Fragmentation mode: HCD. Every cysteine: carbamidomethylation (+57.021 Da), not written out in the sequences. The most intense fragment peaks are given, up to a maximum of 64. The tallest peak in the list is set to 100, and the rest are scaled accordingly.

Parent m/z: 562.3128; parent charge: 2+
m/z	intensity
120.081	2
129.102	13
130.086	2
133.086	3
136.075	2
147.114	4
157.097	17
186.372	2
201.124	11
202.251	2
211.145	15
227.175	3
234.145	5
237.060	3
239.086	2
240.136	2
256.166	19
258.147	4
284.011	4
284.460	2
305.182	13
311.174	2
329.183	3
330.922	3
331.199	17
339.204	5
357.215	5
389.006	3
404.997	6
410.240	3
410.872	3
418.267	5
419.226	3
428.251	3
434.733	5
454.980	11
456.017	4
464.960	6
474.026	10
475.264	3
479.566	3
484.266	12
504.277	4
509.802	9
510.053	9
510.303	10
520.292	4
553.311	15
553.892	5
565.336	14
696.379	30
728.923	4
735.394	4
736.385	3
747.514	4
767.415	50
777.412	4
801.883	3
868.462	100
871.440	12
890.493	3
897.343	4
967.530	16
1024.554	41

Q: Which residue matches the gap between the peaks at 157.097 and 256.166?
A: A difference of 99.069 is observed; it matches valine (V), residue mass 99.068.

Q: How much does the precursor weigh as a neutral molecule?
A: (m/z − 1.00728) × 2 = 1122.611 Da.

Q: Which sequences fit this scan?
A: VGVTAMFIASK - 0.99

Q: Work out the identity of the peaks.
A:
868.462: y8
767.415: y7
1024.554: y10
696.379: y6
256.166: b3
157.097: b2
967.530: y9
553.311: prec-H2O(2+)
565.336: y5
305.182: y3
129.102: a2
484.266: y9(2+)
201.124: int. VT
339.204: b4-H2O
234.145: y2
357.215: b4
418.267: y4
434.733: y8(2+)
147.114: y1
258.147: int. GVT
475.264: y9-H2O(2+)
428.251: b5
329.183: int. GVTA
410.240: b5-H2O
120.081: Imm-F
240.136: int. GVT-H2O
130.086: y1-NH3

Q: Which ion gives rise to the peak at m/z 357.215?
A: m/z 357.215 is identified as b4, representing the first 4 residues (VGVT), charge 1+.

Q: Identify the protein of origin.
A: G2/mitotic-specific cyclin-B1 (CCNB1, P14635), residues 247 to 257.

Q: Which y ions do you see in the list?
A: y1, y2, y3, y4, y5, y6, y7, y8, y9 and y10.